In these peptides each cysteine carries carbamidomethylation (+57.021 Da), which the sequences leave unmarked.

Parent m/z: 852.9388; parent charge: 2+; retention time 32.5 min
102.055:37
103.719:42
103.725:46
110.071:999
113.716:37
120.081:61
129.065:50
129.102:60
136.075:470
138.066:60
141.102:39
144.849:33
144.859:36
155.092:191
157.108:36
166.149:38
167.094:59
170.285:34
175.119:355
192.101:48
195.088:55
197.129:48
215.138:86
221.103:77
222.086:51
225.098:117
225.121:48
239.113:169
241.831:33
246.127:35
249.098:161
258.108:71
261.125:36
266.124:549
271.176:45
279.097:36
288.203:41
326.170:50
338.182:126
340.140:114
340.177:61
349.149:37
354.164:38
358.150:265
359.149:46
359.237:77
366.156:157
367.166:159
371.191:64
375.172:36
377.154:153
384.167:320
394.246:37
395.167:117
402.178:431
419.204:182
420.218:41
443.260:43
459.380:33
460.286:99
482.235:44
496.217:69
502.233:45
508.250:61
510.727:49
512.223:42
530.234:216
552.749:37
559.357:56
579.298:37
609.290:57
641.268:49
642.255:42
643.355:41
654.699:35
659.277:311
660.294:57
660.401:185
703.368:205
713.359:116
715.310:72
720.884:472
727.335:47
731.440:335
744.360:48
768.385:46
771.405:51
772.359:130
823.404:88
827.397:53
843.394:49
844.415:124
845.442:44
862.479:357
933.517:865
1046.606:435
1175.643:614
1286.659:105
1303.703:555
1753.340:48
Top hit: YTHQEIAMATVTALR (prob. 0.99)
PTMs: none; Mass error: -2.0 ppm; Cleavages seen: 14 of 14; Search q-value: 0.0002; From protein: Fructose-bisphosphate aldolase A (B5DGM7)
Fragment ions:
- imm(H), 110.07
- y9, 933.52
- y11, 1175.64
- y12, 1303.70
- internal HQ, 266.12
- y13 2+, 720.88
- imm(Y), 136.08
- y10, 1046.61
- b3, 402.18
- y8, 862.48
- y1, 175.12
- y7, 731.44
- b3-H2O, 384.17
- b5, 659.28
- b4, 530.23
- y6, 660.40
- internal TH, 239.11
- internal HQE-H2O, 377.15
- b6, 772.36
- internal HQE, 395.17
- y4, 460.29
- y3, 359.24
- internal TH-H2O, 221.10
- internal QE, 258.11
- internal THQE, 496.22
- internal QEI, 371.19
- internal HQEI, 508.25
- y5, 559.36
- y14 2+, 771.41
- b5-H2O, 641.27
- b7, 843.39
- y2-NH3, 271.18
- y4-NH3, 443.26
- b4-H2O, 512.22
- b5-NH3, 642.26
- y2, 288.20
- y12-H2O 2+, 643.36
- imm(E), 102.06
- y1-H2O, 157.11
- internal AMAT, 375.17

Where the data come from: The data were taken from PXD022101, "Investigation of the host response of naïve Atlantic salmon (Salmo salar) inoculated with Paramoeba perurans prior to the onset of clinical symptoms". Sample from Salmo salar. Sample details: material: blood serum. Digest: trypsin. Instrument: Q Exactive (fragmentation by HCD).